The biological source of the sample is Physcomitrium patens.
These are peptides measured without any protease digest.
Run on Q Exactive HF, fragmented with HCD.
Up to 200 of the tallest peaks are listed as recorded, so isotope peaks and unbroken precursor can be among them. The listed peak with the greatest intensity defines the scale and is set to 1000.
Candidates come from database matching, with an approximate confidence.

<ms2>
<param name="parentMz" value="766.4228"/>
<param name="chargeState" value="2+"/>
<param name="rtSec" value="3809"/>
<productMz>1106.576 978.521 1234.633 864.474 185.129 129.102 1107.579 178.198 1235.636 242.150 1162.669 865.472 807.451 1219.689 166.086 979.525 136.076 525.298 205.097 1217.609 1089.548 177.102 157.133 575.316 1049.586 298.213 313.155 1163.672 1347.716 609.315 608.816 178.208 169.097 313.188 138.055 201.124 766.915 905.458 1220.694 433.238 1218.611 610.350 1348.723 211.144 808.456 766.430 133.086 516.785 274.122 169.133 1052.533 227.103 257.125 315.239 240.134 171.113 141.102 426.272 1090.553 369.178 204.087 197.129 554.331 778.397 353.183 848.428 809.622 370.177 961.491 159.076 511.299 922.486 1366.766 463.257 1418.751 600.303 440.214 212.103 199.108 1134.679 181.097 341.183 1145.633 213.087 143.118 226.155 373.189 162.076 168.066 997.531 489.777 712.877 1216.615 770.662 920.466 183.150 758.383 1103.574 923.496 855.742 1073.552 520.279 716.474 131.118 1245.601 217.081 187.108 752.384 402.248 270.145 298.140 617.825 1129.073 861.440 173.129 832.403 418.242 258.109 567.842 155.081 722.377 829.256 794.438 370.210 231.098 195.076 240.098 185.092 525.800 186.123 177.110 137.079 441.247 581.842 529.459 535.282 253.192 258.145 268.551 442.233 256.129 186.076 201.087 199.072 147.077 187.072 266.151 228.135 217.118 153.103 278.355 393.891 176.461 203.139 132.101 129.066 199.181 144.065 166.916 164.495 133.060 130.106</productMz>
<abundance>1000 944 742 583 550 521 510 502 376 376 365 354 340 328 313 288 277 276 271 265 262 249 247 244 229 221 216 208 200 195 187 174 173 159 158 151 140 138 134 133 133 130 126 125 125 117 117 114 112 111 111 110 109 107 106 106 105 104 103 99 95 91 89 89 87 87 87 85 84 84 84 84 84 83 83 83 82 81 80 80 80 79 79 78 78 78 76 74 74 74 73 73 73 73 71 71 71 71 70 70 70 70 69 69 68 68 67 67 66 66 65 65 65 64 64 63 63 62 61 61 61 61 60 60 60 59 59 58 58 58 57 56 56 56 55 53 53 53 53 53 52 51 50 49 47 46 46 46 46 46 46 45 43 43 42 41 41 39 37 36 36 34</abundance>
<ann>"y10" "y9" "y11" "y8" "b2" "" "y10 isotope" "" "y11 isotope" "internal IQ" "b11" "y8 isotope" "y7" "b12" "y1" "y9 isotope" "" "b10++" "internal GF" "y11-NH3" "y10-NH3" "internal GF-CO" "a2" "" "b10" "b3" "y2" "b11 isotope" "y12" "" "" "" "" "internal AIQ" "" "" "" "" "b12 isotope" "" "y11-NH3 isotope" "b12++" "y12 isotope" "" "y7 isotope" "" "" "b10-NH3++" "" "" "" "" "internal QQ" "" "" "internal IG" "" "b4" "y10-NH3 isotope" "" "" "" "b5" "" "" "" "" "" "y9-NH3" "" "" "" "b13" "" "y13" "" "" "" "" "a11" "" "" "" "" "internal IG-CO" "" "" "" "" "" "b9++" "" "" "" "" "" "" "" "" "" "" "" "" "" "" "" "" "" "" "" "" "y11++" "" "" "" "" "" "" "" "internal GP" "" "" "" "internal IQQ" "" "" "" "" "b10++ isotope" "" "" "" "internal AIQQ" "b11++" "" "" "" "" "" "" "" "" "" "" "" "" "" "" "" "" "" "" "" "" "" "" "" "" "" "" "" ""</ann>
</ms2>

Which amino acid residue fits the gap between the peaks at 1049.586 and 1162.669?
The gap is 113.083, which matches leucine or isoleucine (L/I), residue mass 113.084.

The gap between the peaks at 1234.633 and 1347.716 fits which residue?
A gap of 113.083 fits leucine or isoleucine (L/I), residue mass 113.084.

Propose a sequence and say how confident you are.
1. LAIQQNGPRAIGFF | 99%

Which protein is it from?
Uncharacterized protein (LOC112276360, A0A2K1IH19), residues 130 to 143; number of other genes with the same peptide: 2.

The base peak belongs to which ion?
m/z 1106.576 represents y10, namely the last 10 residues (QNGPRAIGFF), charge 1+.